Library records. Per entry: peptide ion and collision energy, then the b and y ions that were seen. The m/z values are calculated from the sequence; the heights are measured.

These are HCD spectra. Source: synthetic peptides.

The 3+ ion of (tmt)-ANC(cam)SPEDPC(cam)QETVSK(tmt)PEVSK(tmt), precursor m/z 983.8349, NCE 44
301.207=55 b1
376.276=38 y1
415.250=44 b2
463.308=44 y2
562.376=23 y3
573.368=4 y6(2+)
575.281=52 b3
616.884=3 y7(2+)
662.313=62 b4
691.419=10 y4
788.472=79 y5
888.408=22 b6
1003.435=100 b7
1145.729=3 y6
1232.761=6 y7
1260.519=4 b9

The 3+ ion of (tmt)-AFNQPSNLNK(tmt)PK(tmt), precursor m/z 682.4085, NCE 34
301.207=36 b1
376.276=14 y1
415.797=14 y3(2+)
448.276=19 b2
472.818=17 y4(2+)
473.328=100 y2
529.360=16 y5(2+)
562.319=26 b3
586.382=10 y6(2+)
629.898=5 y7(2+)
678.424=76 y8(2+)
690.377=67 b4
742.453=9 y9(2+)
786.949=51 b10(2+)
799.475=14 y10(2+)
830.586=7 y3
873.009=21 y11(2+)
874.462=6 b6
988.505=10 b7
1101.589=5 b8
1215.632=4 b9
1355.841=10 y8

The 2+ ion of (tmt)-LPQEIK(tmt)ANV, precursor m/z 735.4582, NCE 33
343.254=100 b1
440.307=1 b2
564.335=13 y8(2+)
568.366=2 b3
584.379=8 b6(2+)
619.897=6 b7(2+)
660.424=8 y4
676.919=8 b8(2+)
697.408=5 b4
773.508=5 y5
810.492=2 b5
902.551=3 y6
1030.609=1 y7
1127.662=34 y8

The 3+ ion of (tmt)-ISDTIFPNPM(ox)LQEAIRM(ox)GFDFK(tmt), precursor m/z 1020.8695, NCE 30
343.254=38 b1
376.276=25 y1
523.344=100 y2
545.313=75 b3
646.361=25 b4
665.363=12 y9(2+)
759.445=50 b5
906.513=75 b6
1078.047=38 y16(2+)
1117.609=25 b8
1151.582=25 y17(2+)
1258.648=25 y19(2+)
1269.632=38 b20(2+)

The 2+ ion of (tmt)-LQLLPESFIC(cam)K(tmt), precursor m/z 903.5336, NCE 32
343.254=28 b1
376.276=13 y1
471.313=42 b2
536.306=24 y2
555.297=3 y7(2+)
584.397=63 b3
611.839=1 y8(2+)
649.390=10 y3
697.481=93 b4
796.459=7 y4
883.491=13 y5
923.576=7 b6
1010.608=4 b7
1012.534=4 y6
1109.586=100 y7
1157.677=4 b8
1222.670=19 y8
1270.761=5 b9
1335.754=10 y9
1430.792=2 b10
1463.813=9 y10

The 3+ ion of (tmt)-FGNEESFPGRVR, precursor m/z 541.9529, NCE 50
175.119=72 y1
215.648=1 y3(2+)
274.187=16 y2
292.685=22 y5(2+)
377.239=44 b1
409.735=3 y7(2+)
430.288=2 y3
434.260=51 b2
474.257=2 y8(2+)
487.310=5 y4
548.303=100 b3
584.363=22 y5
677.346=58 b4
731.431=2 y6
806.388=22 b5
818.463=3 y7
893.420=5 b6

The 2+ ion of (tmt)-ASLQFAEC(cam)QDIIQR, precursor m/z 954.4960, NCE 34
175.119=58 y1
301.207=65 b1
303.178=17 y2
388.239=69 b2
416.262=19 y3
501.323=46 b3
529.346=100 y4
629.382=64 b4
644.373=7 y5
772.431=4 y6
776.450=26 b5
847.488=20 b6
932.462=18 y7
976.530=22 b7
1061.504=8 y8
1132.542=13 y9
1136.561=3 b8
1264.619=2 b9
1279.610=12 y10
1379.646=12 b10
1407.669=6 y11
1492.730=2 b11
1520.753=2 y12
1605.814=1 b12
1607.785=3 y13

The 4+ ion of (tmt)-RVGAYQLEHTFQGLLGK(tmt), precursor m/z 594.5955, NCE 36
273.694=2 y3(2+)
376.276=12 y1
388.734=1 b5(2+)
428.573=30 b9(3+)
433.297=100 y2
452.764=9 b6(2+)
453.592=3 y10(3+)
462.256=36 b10(3+)
509.306=9 b7(2+)
511.279=10 b11(3+)
546.381=72 y3
553.965=17 b12(3+)
572.972=37 b13(3+)
573.827=61 b8(2+)
610.667=2 b14(3+)
642.357=31 b9(2+)
659.465=12 y4
679.885=2 y10(2+)
692.880=13 b10(2+)
716.487=41 y5
766.415=8 b11(2+)
776.462=1 b5
830.444=5 b12(2+)
844.545=12 y6
858.955=14 b13(2+)
904.520=2 b6
915.497=3 b14(2+)
991.614=5 y7
1017.604=2 b7
1092.661=1 y8
1146.647=11 b8

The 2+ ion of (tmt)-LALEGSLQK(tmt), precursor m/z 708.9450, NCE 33
343.254=100 b1
376.276=64 y1
414.291=94 b2
504.334=43 y2
527.375=68 b3
617.418=20 y3
656.418=93 b4
704.450=26 y4
713.440=22 b5
761.472=99 y5
800.472=32 b6
890.514=64 y6
913.556=27 b7
1003.599=49 y7
1041.614=25 b8
1074.636=81 y8

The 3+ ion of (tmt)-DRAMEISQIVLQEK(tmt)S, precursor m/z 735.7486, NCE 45
106.050=3 y1
345.197=19 b1
416.713=87 b5(2+)
463.308=77 y2
473.255=24 b6(2+)
516.771=38 b7(2+)
580.800=100 b8(2+)
592.350=51 y3
637.342=16 b9(2+)
703.376=36 b4
720.409=32 y4
743.418=8 b11(2+)
832.418=37 b5
833.493=39 y5
932.561=13 y6
945.503=8 b6
1032.535=23 b7
1160.593=26 b8

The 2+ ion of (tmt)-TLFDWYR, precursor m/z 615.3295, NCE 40
175.119=54 y1
331.218=24 b1
338.182=8 y2
444.302=23 b2
524.262=76 y3
591.370=13 b3
639.289=4 y4
706.397=100 b4
786.357=6 y5
892.477=10 b5
899.441=8 y6

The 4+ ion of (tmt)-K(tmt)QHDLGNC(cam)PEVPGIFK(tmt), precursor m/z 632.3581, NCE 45
294.218=2 b1(2+)
323.196=14 b4(3+)
358.247=6 b2(2+)
360.890=3 b5(3+)
376.276=45 y1
379.898=4 b6(3+)
395.755=6 y5(2+)
417.912=10 b7(3+)
426.776=12 b3(2+)
471.255=2 b8(3+)
484.290=100 b4(2+)
523.344=66 y2
540.832=16 b5(2+)
569.343=24 b6(2+)
587.428=8 b1
626.364=63 b7(2+)
636.428=13 y3
693.450=33 y4
706.379=15 b8(2+)
715.487=5 b2
754.906=2 b9(2+)
790.502=43 y5
819.427=5 b10(2+)
852.546=3 b3
889.571=1 y6
967.573=8 b4
1137.678=2 b6
1251.721=4 b7

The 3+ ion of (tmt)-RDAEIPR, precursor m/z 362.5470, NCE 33
136.589=5 y2(2+)
175.119=39 y1
193.132=2 y3(2+)
193.639=10 b1(2+)
251.153=52 b2(2+)
272.172=74 y2
286.671=6 b3(2+)
350.685=6 y6(2+)
351.193=100 b4(2+)
385.256=37 y3
407.735=36 b5(2+)
501.298=2 b2
514.298=17 y4
585.336=30 y5
700.362=8 y6
701.378=11 b4
814.462=2 b5